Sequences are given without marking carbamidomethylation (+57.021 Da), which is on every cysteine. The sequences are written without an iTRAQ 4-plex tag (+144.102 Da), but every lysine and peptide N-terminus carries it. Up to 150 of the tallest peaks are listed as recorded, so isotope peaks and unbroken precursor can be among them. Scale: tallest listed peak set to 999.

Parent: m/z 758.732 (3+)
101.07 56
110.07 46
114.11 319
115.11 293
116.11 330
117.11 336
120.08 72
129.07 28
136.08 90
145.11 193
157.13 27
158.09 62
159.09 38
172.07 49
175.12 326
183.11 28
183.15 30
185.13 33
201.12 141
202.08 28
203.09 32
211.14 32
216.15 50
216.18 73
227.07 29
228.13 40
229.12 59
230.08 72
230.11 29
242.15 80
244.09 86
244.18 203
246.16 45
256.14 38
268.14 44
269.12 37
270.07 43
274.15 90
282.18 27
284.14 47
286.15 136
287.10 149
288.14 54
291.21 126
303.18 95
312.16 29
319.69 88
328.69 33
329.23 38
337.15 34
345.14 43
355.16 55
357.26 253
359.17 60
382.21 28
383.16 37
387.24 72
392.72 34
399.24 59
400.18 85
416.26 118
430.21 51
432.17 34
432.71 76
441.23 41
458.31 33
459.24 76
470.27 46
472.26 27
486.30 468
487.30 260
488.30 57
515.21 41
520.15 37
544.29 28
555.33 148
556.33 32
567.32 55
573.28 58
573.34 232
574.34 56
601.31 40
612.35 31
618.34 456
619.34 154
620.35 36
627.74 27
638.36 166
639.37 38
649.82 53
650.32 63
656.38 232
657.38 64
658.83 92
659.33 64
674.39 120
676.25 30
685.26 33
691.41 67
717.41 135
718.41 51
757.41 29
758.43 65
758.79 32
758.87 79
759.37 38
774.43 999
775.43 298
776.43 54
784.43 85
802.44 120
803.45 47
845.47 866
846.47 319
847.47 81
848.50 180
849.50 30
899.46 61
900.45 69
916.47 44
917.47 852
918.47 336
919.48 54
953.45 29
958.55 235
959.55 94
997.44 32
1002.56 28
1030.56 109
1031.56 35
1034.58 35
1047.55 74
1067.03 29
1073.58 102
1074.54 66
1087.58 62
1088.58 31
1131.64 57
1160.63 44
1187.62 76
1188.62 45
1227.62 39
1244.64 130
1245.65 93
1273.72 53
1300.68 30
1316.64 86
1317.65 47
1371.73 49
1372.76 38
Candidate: VIESTQDLGNDLAGVMALQR - 99%
Modifications: only the fixed ones; Chemical formula: C93[13C]3H164N27[15N]O33S; Species: Mus musculus; Residues the ladder does not order: none
Assignments: 774.43 = y7, 845.47 = y8, 917.47 = b7, 486.30 = b3, 618.34 = y5, 117.11 = tag reporter, 918.47 = b7 isotope, 116.11 = tag reporter, 175.12 = y1, 846.47 = y8 isotope, 114.11 = tag reporter, 775.43 = y7 isotope, 115.11 = tag reporter, 487.30 = y4, 357.26 = b2, 958.55 = y9, 573.34 = b4, 656.38 = b5-H2O, 244.18 = b1, 145.11 = tag ion, 619.34 = y5 isotope, 287.10 = GND internal, 555.33 = b4-H2O, 201.12 = DL-CO internal, 286.15 = y2-NH3, 717.41 = y6, 1244.64 = y12, 802.44 = b6, 674.39 = b5, 416.26 = y3, 1030.56 = b8, 1073.58 = y10, 303.18 = y2, 959.55 = y9 isotope, 1245.65 = y12 isotope, 1316.64 = b11, 244.09 = QD internal, 400.18 = DLGN internal, 784.43 = b6-H2O, 847.47 = y8 2nd isotope, 242.15 = LQ internal, 1187.62 = y11, 216.18 = a1, 230.08 = ND internal, 900.45 = b7-NH3, 657.38 = b5-H2O isotope, 158.09 = y1-NH3, 1087.58 = b9, 899.46 = b7-H2O, 359.17 = AGVM internal, 399.24 = y3-NH3, 229.12 = DL internal, 488.30 = y4 isotope, 574.34 = b4 isotope, 101.07 = imm. Q, 288.14 = GVM internal, 776.43 = y7 2nd isotope, 919.48 = b7 2nd isotope, 718.41 = y6 isotope, 172.07 = GN internal, 803.45 = b6 isotope, 1317.65 = b11 isotope, 470.27 = y4-NH3, 1188.62 = y11 isotope, 345.14 = TQD internal, 228.13 = AGV internal, 601.31 = y5-NH3, 1227.62 = y12-NH3, 620.35 = y5 2nd isotope, 1031.56 = b8 isotope, 432.17 = STQD internal, 185.13 = LA internal, 458.31 = a3, 203.09 = MA internal, 556.33 = b4-H2O isotope, 1088.58 = b9 isotope, 230.11 = TQ internal, 129.07 = AG internal, 1002.56 = a8, 202.08 = ND-CO internal, 157.13 = LA-CO internal

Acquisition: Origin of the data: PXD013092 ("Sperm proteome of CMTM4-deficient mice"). The origin of the sample is Mus musculus. The sample: material: sperm; itraq mix: Cmtm4 knockout and wild type. Digestion: trypsin. Instrument: Q Exactive.